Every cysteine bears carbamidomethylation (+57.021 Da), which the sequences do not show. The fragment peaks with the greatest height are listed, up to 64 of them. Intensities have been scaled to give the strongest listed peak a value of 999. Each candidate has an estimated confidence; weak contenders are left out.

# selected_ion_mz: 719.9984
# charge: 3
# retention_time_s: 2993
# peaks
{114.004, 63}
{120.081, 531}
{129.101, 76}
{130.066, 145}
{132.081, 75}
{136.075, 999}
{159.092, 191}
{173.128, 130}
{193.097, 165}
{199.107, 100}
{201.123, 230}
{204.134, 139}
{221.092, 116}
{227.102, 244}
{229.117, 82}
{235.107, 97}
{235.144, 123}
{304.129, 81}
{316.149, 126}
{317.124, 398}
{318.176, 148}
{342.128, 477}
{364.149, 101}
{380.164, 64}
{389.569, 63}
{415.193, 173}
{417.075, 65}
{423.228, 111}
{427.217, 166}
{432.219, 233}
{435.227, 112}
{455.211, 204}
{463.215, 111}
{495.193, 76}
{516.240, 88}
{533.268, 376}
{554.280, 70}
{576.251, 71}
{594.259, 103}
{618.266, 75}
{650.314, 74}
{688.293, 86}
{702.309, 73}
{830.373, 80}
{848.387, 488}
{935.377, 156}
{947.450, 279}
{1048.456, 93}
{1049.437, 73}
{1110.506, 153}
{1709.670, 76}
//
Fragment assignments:
120.08: imm(F)
129.10: y1-H2O
136.08: imm(Y)
159.09: imm(W)
173.13: a2
199.11: internal PE-CO
201.12: b2
204.13: y2
227.10: internal PE
229.12: internal DI
316.15: b3
318.18: y3
342.13: internal PED
364.15: internal TDF
415.19: y4-NH3
432.22: y4
455.21: internal PEDI
463.22: b4
495.19: internal TDFM
516.24: y5-NH3
533.27: y5
576.25: b5-H2O
594.26: b5
702.31: y6-NH3
830.37: y7-H2O
848.39: y7
935.38: b8
947.45: y8
1048.46: b9
1110.51: y9
Ranking:
1. VTDFMPEDIYVEWTNNGK, secure, 99%
Molecular formula: C97H140N22O32S
Calculated mass: 2156.9725 Da
Explained intensity: 73%
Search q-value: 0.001

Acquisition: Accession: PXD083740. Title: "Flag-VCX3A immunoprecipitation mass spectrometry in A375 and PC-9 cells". Sample source (organism): Homo sapiens. Proteins were proteolysed with trypsin. Mass spectrometer: Q Exactive HF. Fragmentation method: HCD.